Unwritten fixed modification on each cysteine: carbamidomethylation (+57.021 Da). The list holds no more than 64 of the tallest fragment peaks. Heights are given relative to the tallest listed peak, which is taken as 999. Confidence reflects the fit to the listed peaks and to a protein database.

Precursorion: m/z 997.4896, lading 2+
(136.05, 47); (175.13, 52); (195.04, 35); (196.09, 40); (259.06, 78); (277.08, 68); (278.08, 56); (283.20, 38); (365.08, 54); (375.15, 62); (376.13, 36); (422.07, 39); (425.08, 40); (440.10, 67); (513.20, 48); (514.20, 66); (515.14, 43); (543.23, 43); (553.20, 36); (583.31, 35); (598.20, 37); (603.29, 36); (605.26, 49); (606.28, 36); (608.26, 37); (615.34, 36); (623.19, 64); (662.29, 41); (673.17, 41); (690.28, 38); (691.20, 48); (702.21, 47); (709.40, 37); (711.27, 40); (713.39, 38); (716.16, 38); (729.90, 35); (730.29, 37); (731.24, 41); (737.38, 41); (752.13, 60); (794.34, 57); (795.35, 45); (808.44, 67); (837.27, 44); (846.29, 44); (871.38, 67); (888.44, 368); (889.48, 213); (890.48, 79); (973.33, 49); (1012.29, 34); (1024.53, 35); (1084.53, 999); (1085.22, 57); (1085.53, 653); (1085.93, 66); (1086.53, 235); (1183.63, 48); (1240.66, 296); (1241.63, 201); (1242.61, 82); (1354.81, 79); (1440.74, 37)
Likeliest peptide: EM(+15.99)YNSLGVPVPGMVESIR (prob. 0.99)
Formula: C86H140N22O28S2; Monoisotopic mass: 1992.9649 Da; Precursor mass error: -0.1 ppm; Cleavages seen: 10 of 17; Observed mass: 1992.965 Da; Residues the ladder does not order: E1-M2, S5-L6, P9-V10, P11-M13, V14-E15, S16-I17
Marked peaks: 175.13 = y1 | 375.15 = y3 | 603.29 = y5 | 888.44 = y8 | 1084.53 = y10 | 1183.63 = y11 | 1240.66 = y12 | 1440.74 = y14 | 277.08 = b2 | 440.10 = b3 | 871.38 = y8-NH3 | 259.06 = b2-H2O | 422.07 = b3-H2O | 623.19 = b5-H2O | 737.38 = b6-NH3 | 794.34 = b7-NH3 | 136.05 = immonium Y | 889.48 = y8 isotope | 1241.63 = y12 isotope

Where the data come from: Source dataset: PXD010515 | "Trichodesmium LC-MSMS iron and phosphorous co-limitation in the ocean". The origin of the sample is Trichodesmium erythraeum IMS101. Conditions of this sample: strain: IMS101. The protein sample was treated with trypsin for digestion. The data come from Orbitrap Fusion. MS2 resolution: low (0.5 m/z tolerance).